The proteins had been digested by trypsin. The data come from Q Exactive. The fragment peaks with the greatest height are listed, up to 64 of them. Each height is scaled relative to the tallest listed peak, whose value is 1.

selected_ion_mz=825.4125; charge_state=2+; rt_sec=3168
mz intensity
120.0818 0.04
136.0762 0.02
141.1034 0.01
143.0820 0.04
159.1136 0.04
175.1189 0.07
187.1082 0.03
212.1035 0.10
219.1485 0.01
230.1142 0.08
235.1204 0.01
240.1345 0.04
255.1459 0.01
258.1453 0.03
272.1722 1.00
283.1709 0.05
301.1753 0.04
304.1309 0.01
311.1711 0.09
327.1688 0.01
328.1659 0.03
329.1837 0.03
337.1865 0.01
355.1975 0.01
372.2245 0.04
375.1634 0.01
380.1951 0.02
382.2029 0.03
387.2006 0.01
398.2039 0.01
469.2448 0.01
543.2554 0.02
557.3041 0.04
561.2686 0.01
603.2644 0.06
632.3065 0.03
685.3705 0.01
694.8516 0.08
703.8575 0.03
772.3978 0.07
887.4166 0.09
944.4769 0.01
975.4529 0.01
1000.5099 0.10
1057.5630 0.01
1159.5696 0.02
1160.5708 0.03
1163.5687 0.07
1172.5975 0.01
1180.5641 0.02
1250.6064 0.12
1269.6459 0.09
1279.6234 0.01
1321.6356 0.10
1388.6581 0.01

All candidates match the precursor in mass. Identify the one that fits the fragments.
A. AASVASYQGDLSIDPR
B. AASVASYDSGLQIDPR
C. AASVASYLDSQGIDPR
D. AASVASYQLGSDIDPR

AASVASYLDSQGIDPR, labeled C.

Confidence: high, 99%
Annotation: Imm-Y (136.0762) | b2 (143.0820) | int. SV-28 (159.1136) | y1 (175.1189) | int. SV (187.1082) | b3-18 (212.1035) | b3 (230.1142) | int. ASV-18 (240.1345) | y2-17 (255.1459) | int. ASV (258.1453) | y2 (272.1722) | b4-18 (311.1711) | b4 (329.1837) | y3 (387.2006) | b6-18 (469.2448) | y5 (557.3041) | b7-18 (632.3065) | y6 (685.3705) | y7 (772.3978) | y8 (887.4166) | y9 (1000.5099) | y10 (1163.5687) | y11 (1250.6064) | y12 (1321.6356)